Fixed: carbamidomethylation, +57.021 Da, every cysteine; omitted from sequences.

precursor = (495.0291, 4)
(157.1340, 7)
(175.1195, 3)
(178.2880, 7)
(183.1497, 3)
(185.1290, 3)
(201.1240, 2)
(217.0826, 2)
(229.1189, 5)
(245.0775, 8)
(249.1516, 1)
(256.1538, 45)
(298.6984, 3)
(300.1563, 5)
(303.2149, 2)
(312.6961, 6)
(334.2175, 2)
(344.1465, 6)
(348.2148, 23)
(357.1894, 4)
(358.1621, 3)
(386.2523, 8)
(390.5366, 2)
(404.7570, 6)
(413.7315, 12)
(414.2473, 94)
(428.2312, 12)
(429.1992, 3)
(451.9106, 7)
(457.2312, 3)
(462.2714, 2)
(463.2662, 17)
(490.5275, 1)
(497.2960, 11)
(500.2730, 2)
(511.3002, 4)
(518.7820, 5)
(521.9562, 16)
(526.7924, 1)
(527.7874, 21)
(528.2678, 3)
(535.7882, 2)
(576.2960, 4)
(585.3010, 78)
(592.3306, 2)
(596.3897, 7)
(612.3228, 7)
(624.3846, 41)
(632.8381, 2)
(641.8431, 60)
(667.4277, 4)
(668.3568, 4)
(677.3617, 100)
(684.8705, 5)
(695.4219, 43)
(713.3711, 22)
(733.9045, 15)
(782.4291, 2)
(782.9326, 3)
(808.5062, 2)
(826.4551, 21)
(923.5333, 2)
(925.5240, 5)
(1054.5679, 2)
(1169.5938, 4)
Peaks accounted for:
y1	175.1195
y2	303.2149
y4	497.2960
y4 2+	249.1516
y5	612.3228
y6	713.3711
y6 2+	357.1894
y7	826.4551
y7 2+	413.7315
y8	925.5240
y8 2+	463.2662
y9	1054.5679
y9 2+	527.7874
y10	1169.5938
y10 2+	585.3010
y10 3+	390.5366
y11 2+	641.8431
y11 3+	428.2312
y12 2+	677.3617
y12 3+	451.9106
y13 2+	733.9045
y14 2+	782.4291
y14 3+	521.9562
b4	414.2473
b5	511.3002
b5 2+	256.1538
b6	624.3846
b6 2+	312.6961
b7	695.4219
b7 2+	348.2148
b8	808.5062
b8 2+	404.7570
b9	923.5333
b9 2+	462.2714
b10 2+	526.7924
y9-H2O 2+	518.7820
y10-H2O 2+	576.2960
y11-H2O 2+	632.8381
y12-H2O 2+	668.3568
a4	386.2523
a6	596.3897
a7	667.4277
parent-H2O 4+	490.5275
int. IA-CO	157.1340
int. IA	185.1290
int. SL	201.1240
int. TD	217.0826
int. LD	229.1189
int. DE	245.0775
int. ALD	300.1563
int. DEV	344.1465
int. LDE	358.1621
int. ALDE	429.1992
int. LDEV	457.2312
y14 2+ isotope	782.9326
Interpretation: RGSLPIALDEVITDGHKR
Match confidence: 99%
PTMs: none; Chemical formula: C85H145N27O27; Backbone bonds with an ion: 13 of 17; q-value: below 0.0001; Observed mass: 1976.087 Da; Order not shown by the fragments: R1-L4, G15-H16

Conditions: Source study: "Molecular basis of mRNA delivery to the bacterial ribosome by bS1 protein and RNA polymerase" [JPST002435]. The sample was sourced from Escherichia coli. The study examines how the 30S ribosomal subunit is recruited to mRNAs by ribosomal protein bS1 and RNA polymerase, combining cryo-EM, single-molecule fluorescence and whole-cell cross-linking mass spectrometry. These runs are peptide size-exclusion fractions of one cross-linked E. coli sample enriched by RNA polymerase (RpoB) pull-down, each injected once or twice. The proteins underwent trypsin digestion. The peptide ions were fragmented by HCD; the mass spectrometer was Orbitrap Fusion Lumos.